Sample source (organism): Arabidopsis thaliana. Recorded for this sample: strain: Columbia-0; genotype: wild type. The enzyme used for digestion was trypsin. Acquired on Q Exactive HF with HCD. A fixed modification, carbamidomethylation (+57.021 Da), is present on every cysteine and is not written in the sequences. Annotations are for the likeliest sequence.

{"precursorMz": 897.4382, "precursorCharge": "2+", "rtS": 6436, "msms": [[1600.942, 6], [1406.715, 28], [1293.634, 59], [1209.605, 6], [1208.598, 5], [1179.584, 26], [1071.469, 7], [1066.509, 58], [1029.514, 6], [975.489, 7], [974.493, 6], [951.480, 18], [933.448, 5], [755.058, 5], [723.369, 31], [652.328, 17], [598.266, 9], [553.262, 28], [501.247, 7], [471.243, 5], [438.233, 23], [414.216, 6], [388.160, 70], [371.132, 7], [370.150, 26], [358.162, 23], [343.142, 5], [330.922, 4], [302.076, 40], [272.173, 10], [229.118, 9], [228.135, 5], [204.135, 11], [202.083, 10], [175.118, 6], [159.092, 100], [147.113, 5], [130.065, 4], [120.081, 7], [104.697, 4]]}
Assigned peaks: 159.092 imm W; 388.160 b3; 1293.634 y12; 1066.509 y10; 723.369 y7; 1406.715 y13; 553.262 y5; 1179.584 y11; 370.150 b3-H2O; 358.162 internal LDE; 438.233 y4; 951.480 y9; 652.328 y6; 204.135 y2; 202.083 b2; 229.118 internal LD; 598.266 b5-NH3; 371.132 b3-NH3; 501.247 b4; 120.081 imm F; 414.216 internal WLN; 228.135 internal LN; 147.113 y1
Rank 1: NSWLNLDEVAVDSFGK
Assignment confidence: 0.99
PTMs: none | Chemical formula: C80H120N20O27 | Theoretical neutral mass: 1792.8632 Da | Error: -0.7 ppm | Intensity explained: 81% | Backbone bonds with an ion: 12 of 15 | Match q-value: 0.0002